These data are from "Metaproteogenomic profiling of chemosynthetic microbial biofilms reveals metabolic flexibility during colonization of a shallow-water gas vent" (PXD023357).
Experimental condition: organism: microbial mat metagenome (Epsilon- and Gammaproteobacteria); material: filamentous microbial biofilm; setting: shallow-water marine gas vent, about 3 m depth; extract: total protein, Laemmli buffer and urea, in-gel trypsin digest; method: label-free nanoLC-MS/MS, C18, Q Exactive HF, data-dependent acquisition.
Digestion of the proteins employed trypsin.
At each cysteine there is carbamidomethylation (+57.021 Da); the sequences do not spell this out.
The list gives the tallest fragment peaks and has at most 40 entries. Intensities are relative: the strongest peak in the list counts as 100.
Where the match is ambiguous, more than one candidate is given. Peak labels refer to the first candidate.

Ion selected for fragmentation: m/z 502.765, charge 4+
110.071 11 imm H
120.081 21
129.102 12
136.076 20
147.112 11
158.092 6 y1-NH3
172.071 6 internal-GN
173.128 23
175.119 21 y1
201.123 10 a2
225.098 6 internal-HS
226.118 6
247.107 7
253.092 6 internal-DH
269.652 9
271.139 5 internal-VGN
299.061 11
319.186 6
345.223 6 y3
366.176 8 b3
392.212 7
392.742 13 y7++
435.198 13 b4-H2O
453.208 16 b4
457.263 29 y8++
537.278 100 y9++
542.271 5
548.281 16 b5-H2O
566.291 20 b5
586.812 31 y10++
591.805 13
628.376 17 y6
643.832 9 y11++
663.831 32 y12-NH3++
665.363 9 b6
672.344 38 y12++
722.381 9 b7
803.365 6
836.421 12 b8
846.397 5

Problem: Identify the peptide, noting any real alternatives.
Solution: IDHSLVGNVCERPSVVAR
Probability correct: 99%

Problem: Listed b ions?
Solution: b3, b4, b5, b6, b7 and b8.

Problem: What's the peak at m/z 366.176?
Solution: For m/z 366.176, the assignment is b3: the first 3 residues (IDH), charge 1+.